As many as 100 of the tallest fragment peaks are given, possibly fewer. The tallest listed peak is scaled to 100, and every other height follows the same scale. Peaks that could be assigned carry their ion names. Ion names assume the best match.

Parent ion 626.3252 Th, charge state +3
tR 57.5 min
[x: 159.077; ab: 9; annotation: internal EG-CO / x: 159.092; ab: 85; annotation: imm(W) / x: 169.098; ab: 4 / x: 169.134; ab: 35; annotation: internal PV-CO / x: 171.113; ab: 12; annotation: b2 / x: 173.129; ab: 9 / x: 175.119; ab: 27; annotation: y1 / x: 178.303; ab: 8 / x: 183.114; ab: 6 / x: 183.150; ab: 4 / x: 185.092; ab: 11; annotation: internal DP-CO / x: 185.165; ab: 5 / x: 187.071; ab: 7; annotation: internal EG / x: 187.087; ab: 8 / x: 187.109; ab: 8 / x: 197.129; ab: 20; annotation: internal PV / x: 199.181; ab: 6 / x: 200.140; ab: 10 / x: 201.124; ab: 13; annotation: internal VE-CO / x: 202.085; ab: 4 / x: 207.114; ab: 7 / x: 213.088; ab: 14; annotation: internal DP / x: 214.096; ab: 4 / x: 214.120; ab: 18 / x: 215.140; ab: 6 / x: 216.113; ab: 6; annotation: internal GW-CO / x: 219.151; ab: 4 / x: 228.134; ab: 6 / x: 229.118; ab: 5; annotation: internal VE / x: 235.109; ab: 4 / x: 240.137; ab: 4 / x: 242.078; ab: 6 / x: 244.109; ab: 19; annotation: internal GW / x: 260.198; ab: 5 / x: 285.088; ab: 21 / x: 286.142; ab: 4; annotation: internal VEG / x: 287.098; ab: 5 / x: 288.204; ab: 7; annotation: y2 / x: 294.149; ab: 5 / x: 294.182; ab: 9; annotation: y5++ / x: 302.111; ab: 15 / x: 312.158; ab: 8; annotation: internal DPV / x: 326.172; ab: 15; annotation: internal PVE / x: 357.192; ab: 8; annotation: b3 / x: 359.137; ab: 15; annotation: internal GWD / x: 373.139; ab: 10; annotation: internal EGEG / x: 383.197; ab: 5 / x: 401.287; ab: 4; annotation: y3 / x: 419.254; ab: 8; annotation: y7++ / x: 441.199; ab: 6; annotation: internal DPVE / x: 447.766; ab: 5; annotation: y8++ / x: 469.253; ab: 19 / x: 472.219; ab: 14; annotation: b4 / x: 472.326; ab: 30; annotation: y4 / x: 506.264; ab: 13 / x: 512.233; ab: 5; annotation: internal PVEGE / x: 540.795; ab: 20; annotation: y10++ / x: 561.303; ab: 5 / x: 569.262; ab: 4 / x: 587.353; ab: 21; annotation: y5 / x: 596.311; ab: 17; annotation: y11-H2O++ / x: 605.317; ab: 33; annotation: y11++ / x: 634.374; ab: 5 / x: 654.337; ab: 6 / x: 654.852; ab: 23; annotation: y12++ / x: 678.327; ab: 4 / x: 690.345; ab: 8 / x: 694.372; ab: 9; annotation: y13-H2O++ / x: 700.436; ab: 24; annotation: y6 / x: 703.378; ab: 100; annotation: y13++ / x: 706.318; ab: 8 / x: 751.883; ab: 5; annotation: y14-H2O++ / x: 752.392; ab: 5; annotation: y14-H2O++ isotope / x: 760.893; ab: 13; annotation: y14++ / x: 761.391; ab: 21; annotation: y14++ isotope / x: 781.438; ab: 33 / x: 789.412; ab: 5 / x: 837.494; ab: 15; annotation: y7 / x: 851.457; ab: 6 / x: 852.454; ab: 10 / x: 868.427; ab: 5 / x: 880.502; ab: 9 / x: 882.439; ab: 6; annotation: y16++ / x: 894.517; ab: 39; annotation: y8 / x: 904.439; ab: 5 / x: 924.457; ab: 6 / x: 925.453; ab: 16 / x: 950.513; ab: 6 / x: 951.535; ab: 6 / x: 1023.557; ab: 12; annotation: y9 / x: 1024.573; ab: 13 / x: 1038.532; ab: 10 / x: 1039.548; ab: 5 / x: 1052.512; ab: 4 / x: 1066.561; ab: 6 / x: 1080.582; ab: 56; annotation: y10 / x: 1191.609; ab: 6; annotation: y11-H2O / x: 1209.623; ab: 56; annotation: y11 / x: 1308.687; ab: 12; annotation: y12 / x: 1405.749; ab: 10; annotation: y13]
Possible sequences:
* LGWDPVEGEGHLDALLR | 99%
Chemical formula: C84H129N23O26
Mass error: +3.1 ppm
Intensity explained: 69%
Residues whose order the peaks leave open: none

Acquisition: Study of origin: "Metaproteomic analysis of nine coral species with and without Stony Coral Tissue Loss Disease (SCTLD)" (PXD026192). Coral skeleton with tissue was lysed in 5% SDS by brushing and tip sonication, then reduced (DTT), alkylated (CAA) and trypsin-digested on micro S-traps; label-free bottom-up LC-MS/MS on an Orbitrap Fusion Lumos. Sample details: organism: Pseudodiploria clivosa; material: coral nubbin (tissue with skeleton). Enzyme: trypsin. The mass spectrometer was Orbitrap Fusion Lumos.